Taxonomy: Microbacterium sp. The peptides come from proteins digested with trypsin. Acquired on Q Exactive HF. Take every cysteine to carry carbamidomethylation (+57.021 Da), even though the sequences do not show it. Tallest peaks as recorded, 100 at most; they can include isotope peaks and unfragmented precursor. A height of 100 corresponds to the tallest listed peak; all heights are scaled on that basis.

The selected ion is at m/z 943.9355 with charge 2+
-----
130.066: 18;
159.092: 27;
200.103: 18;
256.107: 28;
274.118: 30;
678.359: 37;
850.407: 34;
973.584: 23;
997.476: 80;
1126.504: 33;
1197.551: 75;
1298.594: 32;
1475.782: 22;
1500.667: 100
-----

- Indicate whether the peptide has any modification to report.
  No, none to report.

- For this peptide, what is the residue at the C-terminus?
  Arginine [R].

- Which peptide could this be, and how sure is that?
  #1 WSISDTAEFGDYVSGPR	confident

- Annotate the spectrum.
  678.359 is y6; 850.407 is y8; 997.476 is y9; 1126.504 is y10; 1197.551 is y11; 1298.594 is y12; 1500.667 is y14; 274.118 is b2; 256.107 is b2-H2O; 159.092 is immonium W

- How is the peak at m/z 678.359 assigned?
  m/z 678.359, ion y6, the last 6 residues (YVSGPR), charge 1+.

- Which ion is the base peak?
  Ion: y14. m/z: 1500.667. Corresponds to the last 14 residues (SDTAEFGDYVSGPR), charge 1+.

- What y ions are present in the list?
  y6, y8, y9, y10, y11, y12 and y14.

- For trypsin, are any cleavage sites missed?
  No missed sites.